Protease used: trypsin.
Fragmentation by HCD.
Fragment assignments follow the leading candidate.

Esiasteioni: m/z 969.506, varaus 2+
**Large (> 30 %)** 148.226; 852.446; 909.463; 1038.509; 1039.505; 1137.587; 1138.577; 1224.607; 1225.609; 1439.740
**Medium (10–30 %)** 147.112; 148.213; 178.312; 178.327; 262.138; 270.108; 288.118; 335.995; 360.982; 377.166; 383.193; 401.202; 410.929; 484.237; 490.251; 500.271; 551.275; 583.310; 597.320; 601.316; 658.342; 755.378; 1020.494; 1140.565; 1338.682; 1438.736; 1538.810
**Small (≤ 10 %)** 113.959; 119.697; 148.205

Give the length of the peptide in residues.
19 amino acid residues.

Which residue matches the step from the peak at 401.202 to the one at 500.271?
Observed 99.069, residue mass 99.068, matched to valine (V).

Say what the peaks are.
y1 +K at 147.112, y2 +D at 262.138, y3 +D at 377.166, y4 +I at 490.251, y6 +PA at 658.342, y8 +PP at 852.446, y9 +G at 909.463, y10 +E at 1038.509, y11 +V at 1137.587, y12 +S at 1224.607, y14 +TL at 1438.736, b3 +GET at 288.118, b4 +I at 401.202, b5 +V at 500.271, b6 +T at 601.316, y10-H2O at 1020.494, b3-H2O at 270.108, b4-H2O at 383.193, b6-H2O at 583.310

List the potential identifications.
GETIVTLSVEGPPPAIDDK
Certainty: 0.99

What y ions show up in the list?
y1, y2, y3, y4, y6, y8, y9, y10, y11, y12 and y14.

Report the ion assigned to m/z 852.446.
At m/z 852.446: y8, corresponding to the last 8 residues (PPPAIDDK), charge 1+.

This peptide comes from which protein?
Sm protein B (AAT19DRAFT_9599, A0A2T0A2P0, Rhodotorula toruloides), residues 104 to 122 (shared; other genes: 2).

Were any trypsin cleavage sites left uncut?
No, none.